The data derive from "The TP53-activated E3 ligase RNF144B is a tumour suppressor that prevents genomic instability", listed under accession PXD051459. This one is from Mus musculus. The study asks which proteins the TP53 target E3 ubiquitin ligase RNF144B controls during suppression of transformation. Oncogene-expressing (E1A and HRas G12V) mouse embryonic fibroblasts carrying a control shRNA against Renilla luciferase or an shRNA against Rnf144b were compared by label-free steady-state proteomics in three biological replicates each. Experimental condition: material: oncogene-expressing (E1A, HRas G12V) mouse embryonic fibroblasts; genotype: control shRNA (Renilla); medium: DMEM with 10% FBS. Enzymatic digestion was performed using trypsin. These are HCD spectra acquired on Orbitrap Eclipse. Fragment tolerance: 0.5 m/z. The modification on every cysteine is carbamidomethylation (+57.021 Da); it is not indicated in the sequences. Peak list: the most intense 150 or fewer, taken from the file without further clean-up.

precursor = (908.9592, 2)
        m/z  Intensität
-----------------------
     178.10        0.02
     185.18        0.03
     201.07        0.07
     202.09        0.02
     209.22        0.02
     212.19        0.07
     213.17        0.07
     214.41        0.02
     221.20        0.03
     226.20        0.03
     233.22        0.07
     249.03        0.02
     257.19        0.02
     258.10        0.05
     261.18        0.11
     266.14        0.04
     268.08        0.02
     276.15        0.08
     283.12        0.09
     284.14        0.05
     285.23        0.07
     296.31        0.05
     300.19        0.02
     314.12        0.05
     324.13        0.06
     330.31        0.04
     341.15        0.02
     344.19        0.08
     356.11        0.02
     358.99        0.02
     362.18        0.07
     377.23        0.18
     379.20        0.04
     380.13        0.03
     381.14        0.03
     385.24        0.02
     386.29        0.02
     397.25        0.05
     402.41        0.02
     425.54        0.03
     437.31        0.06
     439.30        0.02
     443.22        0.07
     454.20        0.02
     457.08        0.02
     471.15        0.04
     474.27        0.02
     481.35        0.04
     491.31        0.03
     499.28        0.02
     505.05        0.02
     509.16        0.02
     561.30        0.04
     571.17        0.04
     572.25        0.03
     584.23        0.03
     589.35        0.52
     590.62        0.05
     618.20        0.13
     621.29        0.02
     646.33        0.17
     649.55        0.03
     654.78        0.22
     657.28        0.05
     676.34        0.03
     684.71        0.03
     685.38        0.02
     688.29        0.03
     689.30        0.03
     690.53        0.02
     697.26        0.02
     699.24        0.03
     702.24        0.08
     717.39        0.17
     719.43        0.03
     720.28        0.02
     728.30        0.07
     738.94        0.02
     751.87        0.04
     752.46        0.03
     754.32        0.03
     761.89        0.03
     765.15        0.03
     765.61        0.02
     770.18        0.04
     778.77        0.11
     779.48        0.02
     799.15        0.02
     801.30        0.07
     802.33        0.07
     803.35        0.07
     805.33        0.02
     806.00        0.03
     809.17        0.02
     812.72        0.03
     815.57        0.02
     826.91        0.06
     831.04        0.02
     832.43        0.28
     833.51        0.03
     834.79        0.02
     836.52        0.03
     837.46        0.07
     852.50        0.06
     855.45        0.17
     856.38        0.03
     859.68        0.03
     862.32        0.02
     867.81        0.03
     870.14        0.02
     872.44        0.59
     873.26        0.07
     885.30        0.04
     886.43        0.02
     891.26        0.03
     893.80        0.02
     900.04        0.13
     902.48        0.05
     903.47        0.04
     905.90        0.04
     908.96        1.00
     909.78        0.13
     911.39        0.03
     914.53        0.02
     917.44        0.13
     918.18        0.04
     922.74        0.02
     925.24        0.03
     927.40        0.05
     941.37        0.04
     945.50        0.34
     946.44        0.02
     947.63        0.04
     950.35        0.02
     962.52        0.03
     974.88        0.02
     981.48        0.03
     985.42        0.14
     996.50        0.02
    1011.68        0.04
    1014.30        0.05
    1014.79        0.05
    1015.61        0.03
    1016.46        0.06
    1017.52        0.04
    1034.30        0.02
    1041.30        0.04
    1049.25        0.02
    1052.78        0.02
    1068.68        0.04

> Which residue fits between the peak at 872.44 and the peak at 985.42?
The residue mass of leucine or isoleucine (L/I) is 113.08, which matches the gap of 112.98.

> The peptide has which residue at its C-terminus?
Residue: lysine (K).

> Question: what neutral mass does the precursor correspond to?
Evaluating 2 × (m/z − 1.00728) gives 1815.904 Da.

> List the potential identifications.
(-17.03)-QLAEM(+15.99)QATLRSLEAEK (high)

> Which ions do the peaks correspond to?
y2-H2O: 258.10
y2: 276.15
a4: 397.25
y5: 589.35
y6: 676.34
b7-NH3: 754.32
y7: 832.43
y7 iso1: 833.51
b8: 872.44
b8 iso1: 873.26
precursor-H2O^2: 900.04
y8: 945.50
y8 iso1: 946.44
b9: 985.42

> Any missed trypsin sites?
The chain stayed uncut after R10, which makes 1.